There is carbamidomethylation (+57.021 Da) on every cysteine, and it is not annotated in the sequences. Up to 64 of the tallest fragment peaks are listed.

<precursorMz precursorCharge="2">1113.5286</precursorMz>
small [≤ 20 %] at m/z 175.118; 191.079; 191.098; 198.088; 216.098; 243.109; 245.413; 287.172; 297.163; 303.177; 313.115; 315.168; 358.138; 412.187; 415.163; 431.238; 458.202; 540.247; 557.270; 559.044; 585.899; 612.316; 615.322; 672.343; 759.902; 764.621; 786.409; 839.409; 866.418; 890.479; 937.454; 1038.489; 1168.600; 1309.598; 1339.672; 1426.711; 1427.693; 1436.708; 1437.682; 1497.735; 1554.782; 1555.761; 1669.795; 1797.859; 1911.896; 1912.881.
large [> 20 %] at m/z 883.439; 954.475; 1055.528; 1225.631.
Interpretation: GSAVNQDGASNGLTAPNGPSQQR
Chance of being right: 99%
Close rivals: none in contention
Mass error: +0.2 ppm | Matched intensity: 86% | Precursor neutral mass: 2225.043 Da | Order taken from the database: G1-A3, P16-N17, P19-S20
Peak labels:
175.118  y1
303.177  y2
431.238  y3
615.322  y5
672.343  y6
883.439  y8
954.475  y9
1055.528  y10
1168.600  y11
1225.631  y12
1339.672  y13
1426.711  y14
1497.735  y15
1554.782  y16
1669.795  y17
1797.859  y18
1911.896  y19
216.098  b3
315.168  b4
557.270  b6
866.418  y8-NH3
937.454  y9-NH3
1038.489  y10-NH3
198.088  b3-H2O
412.187  b5-NH3
540.247  b6-NH3
287.172  a4
243.109  int NQ
358.138  int NQD

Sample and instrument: organism=Streptomyces rimosus subsp. rimosus. Experimental condition: material: cells. Peptides were generated by digestion with trypsin. Measured on Q Exactive HF. Peaks come from MaxQuant's processed lists, in which most multiply charged fragments are given as 1+.